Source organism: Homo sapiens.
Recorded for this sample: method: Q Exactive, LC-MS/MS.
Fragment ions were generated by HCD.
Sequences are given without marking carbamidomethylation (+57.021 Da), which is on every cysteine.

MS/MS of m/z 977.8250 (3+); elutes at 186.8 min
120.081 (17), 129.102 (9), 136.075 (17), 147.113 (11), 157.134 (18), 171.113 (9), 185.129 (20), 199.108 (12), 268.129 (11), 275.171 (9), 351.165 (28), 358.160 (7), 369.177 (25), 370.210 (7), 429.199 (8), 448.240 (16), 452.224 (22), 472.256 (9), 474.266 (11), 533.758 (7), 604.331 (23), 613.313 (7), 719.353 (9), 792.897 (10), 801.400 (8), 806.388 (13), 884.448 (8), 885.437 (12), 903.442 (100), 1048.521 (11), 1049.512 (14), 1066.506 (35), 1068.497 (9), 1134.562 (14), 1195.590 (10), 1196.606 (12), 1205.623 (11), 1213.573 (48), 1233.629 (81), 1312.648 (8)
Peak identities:
ion	m/z
y1 +K	147.113
y4 +ATE	448.240
y6 +GV	604.331
y7 +D	719.353
y8 +S	806.388
y9 +P	903.442
y9 2+	452.224
y10 +Y	1066.506
y10 2+	533.758
y11 +F	1213.573
y12 +V	1312.648
y22 2+	1195.590
b2 +AL	185.129
b4 +ED	429.199
b6 +LA	613.313
b10	1134.562
b11 +V	1233.629
y1-H2O	129.102
y9-H2O	885.437
a2	157.134
internal VA	171.113
internal PT	199.108
internal LED	358.160
imm. F	120.081
imm. Y	136.075
Candidate peptides: {"ALEDLAMFRSVPTSTVFYPSDGVATEK": 0.99}
Theoretical neutral mass: 2930.4372 Da
Cleavages seen: 15 of 26
Precursor neutral mass: 2930.453 Da
Order not fixed by the main ion series: A1-L2, E3-D4, M7-S10, P12-T15, G22-V23, A24-E26